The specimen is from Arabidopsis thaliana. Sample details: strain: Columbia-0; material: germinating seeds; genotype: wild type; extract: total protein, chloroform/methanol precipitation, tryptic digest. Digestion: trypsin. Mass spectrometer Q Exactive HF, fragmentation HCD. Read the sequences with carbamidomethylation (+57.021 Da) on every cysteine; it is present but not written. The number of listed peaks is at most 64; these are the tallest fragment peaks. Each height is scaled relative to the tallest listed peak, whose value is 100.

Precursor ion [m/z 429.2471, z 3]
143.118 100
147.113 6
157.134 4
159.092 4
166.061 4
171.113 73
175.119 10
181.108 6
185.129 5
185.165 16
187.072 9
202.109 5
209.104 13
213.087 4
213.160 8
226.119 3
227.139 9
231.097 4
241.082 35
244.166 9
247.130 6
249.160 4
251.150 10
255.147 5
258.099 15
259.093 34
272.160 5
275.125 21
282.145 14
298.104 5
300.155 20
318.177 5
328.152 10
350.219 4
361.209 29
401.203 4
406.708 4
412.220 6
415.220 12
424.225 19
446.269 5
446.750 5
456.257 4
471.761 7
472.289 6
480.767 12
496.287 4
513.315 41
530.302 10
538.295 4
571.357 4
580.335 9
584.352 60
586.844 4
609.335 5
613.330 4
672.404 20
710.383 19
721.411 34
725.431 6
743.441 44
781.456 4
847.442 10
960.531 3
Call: [Acetyl]-ALVIHTYKGNK
Probability correct: 65%
Competing matches: [Acetyl]-ALVLHTYKGNK (confidence 25%)
Leucine and isoleucine cannot be told apart here.
Observed mass: 1284.719 Da
Peak labels, taking the likeliest candidate: 147.113 y1 | 227.139 b2 | 318.177 y3 | 415.220 y7-H2O(2+) | 424.225 y7(2+) | 446.269 y4 | 471.761 y8-H2O(2+) | 480.767 y8(2+) | 530.302 y9(2+) | 586.844 y10(2+) | 609.335 y5 | 710.383 y6 | 847.442 y7 | 960.531 y8